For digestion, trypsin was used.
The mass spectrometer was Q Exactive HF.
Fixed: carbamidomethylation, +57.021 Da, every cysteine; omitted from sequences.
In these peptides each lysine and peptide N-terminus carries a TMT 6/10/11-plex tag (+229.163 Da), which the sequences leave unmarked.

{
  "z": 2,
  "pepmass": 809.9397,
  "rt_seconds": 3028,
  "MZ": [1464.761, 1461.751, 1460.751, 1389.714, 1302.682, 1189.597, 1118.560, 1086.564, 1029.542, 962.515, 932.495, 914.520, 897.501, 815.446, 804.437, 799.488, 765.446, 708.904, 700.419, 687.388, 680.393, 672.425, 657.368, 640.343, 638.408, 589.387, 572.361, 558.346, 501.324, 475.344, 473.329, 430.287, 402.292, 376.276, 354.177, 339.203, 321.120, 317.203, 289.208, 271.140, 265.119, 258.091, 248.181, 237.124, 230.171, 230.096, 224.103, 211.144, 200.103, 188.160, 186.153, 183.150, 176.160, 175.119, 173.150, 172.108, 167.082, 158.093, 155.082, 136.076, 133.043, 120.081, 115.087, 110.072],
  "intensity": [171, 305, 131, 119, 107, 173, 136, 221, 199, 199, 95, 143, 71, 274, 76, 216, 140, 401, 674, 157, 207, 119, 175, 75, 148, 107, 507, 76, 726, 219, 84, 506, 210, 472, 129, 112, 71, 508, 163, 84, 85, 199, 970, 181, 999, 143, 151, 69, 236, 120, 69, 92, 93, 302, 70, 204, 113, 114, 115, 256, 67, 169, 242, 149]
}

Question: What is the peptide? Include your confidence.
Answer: SLAGEQFPLQSGR (confident, 99%)

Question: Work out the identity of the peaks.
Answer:
y1 +R: 175.119
y6: 657.368
y7 +F: 804.437
y8 +Q: 932.495
y10 +GE: 1118.560
y11 +A: 1189.597
y12 +L: 1302.682
b1 +S: 317.203
b2 +L: 430.287
b3 +A: 501.324
b4 +G: 558.346
b5 +E: 687.388
b6 +Q: 815.446
b7 +F: 962.515
y1-NH3: 158.093
y6-NH3: 640.343
a1: 289.208
a2: 402.292
a3: 473.329
int(PLQ): 339.203
immonium F: 120.081
tag ion: 230.171

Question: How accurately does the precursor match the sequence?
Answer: Theoretical m/z 809.9412; mass error -1.8 ppm.

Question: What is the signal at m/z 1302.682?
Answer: You are looking at y12 at m/z 1302.682, which corresponds to the last 12 residues (LAGEQFPLQSGR), charge 1+.